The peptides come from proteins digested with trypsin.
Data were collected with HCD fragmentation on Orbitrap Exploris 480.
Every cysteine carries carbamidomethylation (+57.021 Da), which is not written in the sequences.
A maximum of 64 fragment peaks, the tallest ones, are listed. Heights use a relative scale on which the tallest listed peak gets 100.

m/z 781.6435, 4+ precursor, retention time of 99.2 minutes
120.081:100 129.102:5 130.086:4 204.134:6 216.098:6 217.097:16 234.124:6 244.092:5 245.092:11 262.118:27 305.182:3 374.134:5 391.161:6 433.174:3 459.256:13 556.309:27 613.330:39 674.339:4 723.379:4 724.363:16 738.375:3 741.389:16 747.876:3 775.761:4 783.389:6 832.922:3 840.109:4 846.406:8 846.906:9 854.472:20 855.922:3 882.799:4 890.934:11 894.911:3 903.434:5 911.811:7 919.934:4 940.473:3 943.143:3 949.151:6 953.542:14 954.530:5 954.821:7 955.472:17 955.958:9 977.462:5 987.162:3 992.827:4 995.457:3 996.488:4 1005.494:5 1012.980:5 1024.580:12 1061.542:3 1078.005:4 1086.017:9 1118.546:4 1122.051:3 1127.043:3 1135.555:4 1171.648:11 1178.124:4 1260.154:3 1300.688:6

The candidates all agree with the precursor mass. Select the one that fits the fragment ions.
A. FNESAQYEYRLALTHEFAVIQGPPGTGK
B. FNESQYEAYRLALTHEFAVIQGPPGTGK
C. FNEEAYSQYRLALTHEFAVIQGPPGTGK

FNESQYEAYRLALTHEFAVIQGPPGTGK (B).

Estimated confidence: confident
Interpreted peaks: [(120.081, "immonium F"), (613.330, "y(7)"), (262.118, "b(2)"), (556.309, "y(6)"), (854.472, "y(9)"), (741.389, "y(8)"), (724.363, "y(8)-NH3"), (953.542, "y(10)"), (459.256, "y(5)"), (1024.580, "y(11)"), (245.092, "b(2)-NH3"), (1171.648, "y(12)"), (1086.017, "b(18)++"), (911.811, "y(25)+++"), (954.821, "y(26)+++"), (391.161, "b(3)"), (216.098, "internal-SQ"), (1300.688, "y(13)"), (204.134, "y(2)"), (234.124, "a(2)"), (244.092, "internal-NE"), (374.134, "b(3)-NH3"), (903.434, "b(15)-H2O++"), (129.102, "y(1)-H2O"), (723.379, "y(8)-H2O"), (130.086, "y(1)-NH3"), (840.109, "y(23)+++"), (992.827, "y(27)+++"), (1135.555, "b(19)++"), (882.799, "y(24)+++"), (1178.124, "y(22)++"), (305.182, "y(3)"), (940.473, "b(25)+++"), (1127.043, "b(19)-NH3++")]